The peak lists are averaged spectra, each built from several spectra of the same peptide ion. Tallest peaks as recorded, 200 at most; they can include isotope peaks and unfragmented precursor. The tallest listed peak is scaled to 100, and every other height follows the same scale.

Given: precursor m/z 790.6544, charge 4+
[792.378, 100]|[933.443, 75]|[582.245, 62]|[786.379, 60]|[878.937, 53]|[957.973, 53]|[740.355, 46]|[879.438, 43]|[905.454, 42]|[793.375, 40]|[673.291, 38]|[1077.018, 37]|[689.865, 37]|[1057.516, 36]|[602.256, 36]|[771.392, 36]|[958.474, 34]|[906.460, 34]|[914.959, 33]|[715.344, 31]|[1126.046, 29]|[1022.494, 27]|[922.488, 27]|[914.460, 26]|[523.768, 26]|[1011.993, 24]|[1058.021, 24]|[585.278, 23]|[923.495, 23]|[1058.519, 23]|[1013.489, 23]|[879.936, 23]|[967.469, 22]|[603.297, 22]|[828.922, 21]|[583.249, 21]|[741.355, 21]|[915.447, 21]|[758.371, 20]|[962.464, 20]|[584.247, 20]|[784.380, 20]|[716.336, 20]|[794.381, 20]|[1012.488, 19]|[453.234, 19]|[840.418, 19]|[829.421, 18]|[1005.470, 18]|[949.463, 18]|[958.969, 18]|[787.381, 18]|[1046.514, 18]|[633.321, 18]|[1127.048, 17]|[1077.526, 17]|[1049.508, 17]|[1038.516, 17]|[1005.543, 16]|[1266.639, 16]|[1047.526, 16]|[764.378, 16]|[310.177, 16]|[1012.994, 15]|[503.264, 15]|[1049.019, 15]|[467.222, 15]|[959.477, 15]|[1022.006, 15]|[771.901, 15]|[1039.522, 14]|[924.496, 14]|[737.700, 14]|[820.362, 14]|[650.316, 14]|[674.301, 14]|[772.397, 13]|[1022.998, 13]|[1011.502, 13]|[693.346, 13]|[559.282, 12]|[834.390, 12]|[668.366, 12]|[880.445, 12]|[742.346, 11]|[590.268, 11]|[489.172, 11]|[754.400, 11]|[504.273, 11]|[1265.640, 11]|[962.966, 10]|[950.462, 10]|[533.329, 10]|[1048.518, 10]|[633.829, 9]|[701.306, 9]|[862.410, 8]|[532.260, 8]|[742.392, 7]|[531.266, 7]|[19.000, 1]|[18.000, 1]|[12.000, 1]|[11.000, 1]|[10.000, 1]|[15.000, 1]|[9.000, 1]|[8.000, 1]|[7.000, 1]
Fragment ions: [(532.26, "y5+"), (603.30, "y6+ +A"), (740.36, "y7+ +H"), (967.47, "y9+ +QV"), (1038.52, "y10+ +A"), (1265.64, "y12+ +NL"), (633.32, "y12++"), (689.87, "y13++ +I"), (771.39, "y14++ +Y"), (878.94, "y16++ +TN"), (914.46, "y17++ +A"), (957.97, "y18++ +S"), (1022.01, "y19++ +Q"), (1057.52, "y20++ +A"), (602.26, "b5+"), (715.34, "b6+ +I"), (786.38, "b7+ +A"), (933.44, "b8+ +F"), (1046.51, "b9+ +I"), (585.28, "y6-H2O+"), (949.46, "y9-H2O+"), (905.45, "y17-H2O++"), (1013.49, "y19-NH3++"), (1049.02, "y20-NH3++"), (915.45, "b8-H2O+"), (758.37, "a7+"), (489.17, "internal-TEEE"), (504.27, "internal-YINL"), (633.83, "y12++ 13C"), (716.34, "b6+ 13C"), (741.36, "y7+ 13C"), (742.35, "y7+ 13C2"), (771.90, "y14++ 13C"), (772.40, "y14++ 13C2"), (787.38, "b7+ 13C"), (879.44, "y16++ 13C"), (879.94, "y16++ 13C2"), (880.45, "y16++ 13C3"), (914.96, "y17++ 13C"), (950.46, "y9-H2O+ 13C"), (958.47, "y18++ 13C"), (958.97, "y18++ 13C2"), (959.48, "y18++ 13C3"), (1022.49, "y19++ 13C"), (1023.00, "y19++ 13C2"), (1039.52, "y10+ 13C"), (1047.53, "b9+ 13C"), (1048.52, "b9+ 13C2"), (1049.51, "y20-NH3++ 13C"), (1058.02, "y20++ 13C"), (1058.52, "y20++ 13C2"), (1266.64, "y12+ 13C")]
Best match: LTEEEIAFIAQSATNYINLAQVHAAENAK
Certainty: 99%
Matched intensity: 56% | Backbone bonds with an ion: 17 of 28 | Order not shown by the fragments: L1-E5, T14-N15, N18-L19, Q21-V22, A25-K29

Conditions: Sample origin: Zea mays. Fragmentation = CID.